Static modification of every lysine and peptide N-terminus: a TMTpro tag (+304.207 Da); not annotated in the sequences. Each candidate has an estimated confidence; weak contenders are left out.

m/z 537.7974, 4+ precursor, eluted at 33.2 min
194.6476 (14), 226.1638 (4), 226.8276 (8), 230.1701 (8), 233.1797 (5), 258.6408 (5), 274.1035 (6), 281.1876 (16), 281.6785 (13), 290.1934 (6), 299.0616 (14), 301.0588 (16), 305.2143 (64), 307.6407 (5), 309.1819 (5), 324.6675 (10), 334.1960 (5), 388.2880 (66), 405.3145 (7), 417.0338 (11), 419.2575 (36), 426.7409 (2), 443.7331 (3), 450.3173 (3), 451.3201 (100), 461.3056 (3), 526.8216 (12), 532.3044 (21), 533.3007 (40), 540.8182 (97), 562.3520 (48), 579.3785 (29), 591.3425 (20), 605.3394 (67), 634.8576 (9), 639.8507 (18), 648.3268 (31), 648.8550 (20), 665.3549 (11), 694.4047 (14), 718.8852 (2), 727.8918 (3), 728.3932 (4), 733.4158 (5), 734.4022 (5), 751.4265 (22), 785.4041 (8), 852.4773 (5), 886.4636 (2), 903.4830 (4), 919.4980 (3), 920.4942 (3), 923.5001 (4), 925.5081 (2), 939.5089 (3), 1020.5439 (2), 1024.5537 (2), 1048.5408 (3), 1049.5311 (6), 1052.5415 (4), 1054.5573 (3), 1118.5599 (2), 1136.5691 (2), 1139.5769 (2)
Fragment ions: 451.3201 y1, 226.1638 y1²⁺, 579.3785 y2, 290.1934 y2²⁺, 694.4047 y3, 751.4265 y4, 852.4773 y5, 426.7409 y5²⁺, 939.5089 y6, 419.2575 b1, 533.3007 b2, 648.3268 b3, 540.8182 b4²⁺, 605.3394 b5²⁺, 648.8550 b6²⁺, 727.8918 b8²⁺, 785.4041 b9²⁺, 562.3520 y2-NH3, 281.6785 y2-NH3²⁺, 733.4158 y4-H2O, 734.4022 y4-NH3, 532.3044 b4-NH3²⁺, 639.8507 b6-H2O²⁺, 718.8852 b8-H2O²⁺, 274.1035 internal TGD, 305.2143 intact tag, 728.3932 b8²⁺ iso1
Proposed peptide: NNDKESTGDQK
Assignment confidence: 99%
Mods: only the fixed ones
Intensity explained: 69%
Cleavages seen: 10 of 10
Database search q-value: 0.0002
From protein: Molybdopterin oxidoreductase, iron-sulfur binding subunit (hmoA, Q6MML9)
Organism: Bdellovibrio bacteriovorus
Neutral mass: 2147.160 Da
Order taken from the database: none

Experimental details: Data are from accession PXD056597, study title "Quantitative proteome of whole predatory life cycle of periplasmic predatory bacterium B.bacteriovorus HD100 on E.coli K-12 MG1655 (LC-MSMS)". The sample under study is from Bdellovibrio bacteriovorus HD100. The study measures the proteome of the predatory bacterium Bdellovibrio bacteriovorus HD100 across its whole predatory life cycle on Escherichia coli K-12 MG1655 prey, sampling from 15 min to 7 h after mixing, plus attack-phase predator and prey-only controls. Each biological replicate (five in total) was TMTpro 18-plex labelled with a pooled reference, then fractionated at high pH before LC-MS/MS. Sample details: strain: HD100 and K-12 MG1655; material: cell pellet; genotype: wild type; medium: Ca/HEPES buffer. The proteins underwent trypsin digestion. MS instrument: Orbitrap Fusion Lumos.